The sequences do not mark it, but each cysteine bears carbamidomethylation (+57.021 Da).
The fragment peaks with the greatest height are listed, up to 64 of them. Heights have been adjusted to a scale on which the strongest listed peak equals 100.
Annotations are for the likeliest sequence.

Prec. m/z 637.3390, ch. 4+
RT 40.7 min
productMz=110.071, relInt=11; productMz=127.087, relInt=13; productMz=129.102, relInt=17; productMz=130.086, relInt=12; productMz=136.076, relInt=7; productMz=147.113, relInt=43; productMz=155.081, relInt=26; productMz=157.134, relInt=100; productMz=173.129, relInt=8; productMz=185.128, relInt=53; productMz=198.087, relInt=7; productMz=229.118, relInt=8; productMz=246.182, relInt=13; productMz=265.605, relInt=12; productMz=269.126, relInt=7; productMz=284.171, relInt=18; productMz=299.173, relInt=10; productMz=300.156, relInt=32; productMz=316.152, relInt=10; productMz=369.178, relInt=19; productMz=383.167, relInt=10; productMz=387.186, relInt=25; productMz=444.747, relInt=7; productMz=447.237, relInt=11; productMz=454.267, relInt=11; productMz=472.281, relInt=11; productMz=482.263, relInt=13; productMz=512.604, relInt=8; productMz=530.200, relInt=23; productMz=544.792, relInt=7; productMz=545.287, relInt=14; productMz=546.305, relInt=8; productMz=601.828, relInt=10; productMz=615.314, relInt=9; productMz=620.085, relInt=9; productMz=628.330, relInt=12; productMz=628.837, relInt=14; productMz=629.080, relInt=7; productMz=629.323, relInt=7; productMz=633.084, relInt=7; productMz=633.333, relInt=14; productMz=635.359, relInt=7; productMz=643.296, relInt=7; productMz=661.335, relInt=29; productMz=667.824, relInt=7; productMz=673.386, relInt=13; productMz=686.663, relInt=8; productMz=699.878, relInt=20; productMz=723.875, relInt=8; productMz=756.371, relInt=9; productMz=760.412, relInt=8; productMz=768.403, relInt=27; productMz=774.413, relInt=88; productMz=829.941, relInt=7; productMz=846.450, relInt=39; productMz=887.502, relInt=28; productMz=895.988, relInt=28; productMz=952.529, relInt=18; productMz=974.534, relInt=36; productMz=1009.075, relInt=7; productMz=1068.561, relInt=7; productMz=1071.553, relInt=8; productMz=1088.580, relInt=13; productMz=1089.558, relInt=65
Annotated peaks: 147.113 y1; 846.450 y15++; 895.988 y16++; 768.403 y13++; 530.200 b5; 699.878 y12++; 952.529 y17++; 129.102 y1-H2O; 633.333 prec-NH3++++ isotope; 246.182 y2; 1088.580 y9; 130.086 y1-NH3; 110.071 imm H; 756.371 b7; 1071.553 y9-NH3; 512.604 y13+++; 633.084 prec-NH3++++; 1009.075 y18++; 643.296 b6; 635.359 y17+++; 544.792 y9++
Leading candidate: (ac)-AGNNMLLVGVHGPRTPCEEILVK (fairly confident)
Calculated mass: 2545.3145 Da
Precursor error: +4.9 ppm
Share of listed intensity explained: 29%
Observed mass: 2545.327 Da
Order taken from the database: A1-M5, G9-V10, G12-R14, T15-L21

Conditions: The sample is from Homo sapiens. Protease for the digest: trypsin. The technique used to fragment the peptides was HCD.